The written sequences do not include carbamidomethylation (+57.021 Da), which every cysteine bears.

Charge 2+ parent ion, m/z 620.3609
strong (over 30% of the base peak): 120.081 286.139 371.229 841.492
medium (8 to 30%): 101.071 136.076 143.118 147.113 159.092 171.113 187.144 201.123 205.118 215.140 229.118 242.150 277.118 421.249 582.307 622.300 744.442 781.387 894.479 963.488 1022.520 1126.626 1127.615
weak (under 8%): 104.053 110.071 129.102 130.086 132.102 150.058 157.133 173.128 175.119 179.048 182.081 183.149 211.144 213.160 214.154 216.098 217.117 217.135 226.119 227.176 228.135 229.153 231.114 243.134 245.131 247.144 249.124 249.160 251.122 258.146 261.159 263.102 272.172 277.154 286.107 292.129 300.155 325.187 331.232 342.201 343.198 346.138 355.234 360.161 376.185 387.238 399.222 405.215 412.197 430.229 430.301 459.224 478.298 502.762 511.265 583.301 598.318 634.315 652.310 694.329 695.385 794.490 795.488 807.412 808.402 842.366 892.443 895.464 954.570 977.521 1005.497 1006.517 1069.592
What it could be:
  LGDLPWQVAIK - 99%
Elemental formula: C59H94N14O15; Calculated monoisotopic mass: 1238.7023 Da; Bond coverage: 8 of 10; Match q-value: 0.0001; Precursor neutral mass: 1238.707 Da; Order not fixed by the main ion series: W6-Q7, A9-I10
Ions assigned: 841.492: y7, 286.139: b3, 371.229: a4, 421.249: y7++, 1126.626: y10, 171.113: b2, 582.307: int PWQVA, 744.442: y6, 147.113: y1, 963.488: b9-NH3, 101.071: Q immonium, 159.092: W immonium, 143.118: a2, 412.197: int PWQ, 954.570: y8, 1069.592: y9, 399.222: b4, 511.265: int PWQV, 430.301: y4, 695.385: int PWQVAI, 129.102: y1-H2O, 130.086: y1-NH3, 258.146: a3, 331.232: y3, 892.443: b8-NH3

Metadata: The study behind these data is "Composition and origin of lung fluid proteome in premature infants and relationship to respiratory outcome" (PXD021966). The sample was sourced from Homo sapiens. Sample details: material: tracheal aspirate; clinical group: intubated premature infant with lung injury. The protein sample was treated with trypsin for digestion. Fragmentation was carried out by HCD, with Q Exactive as the instrument.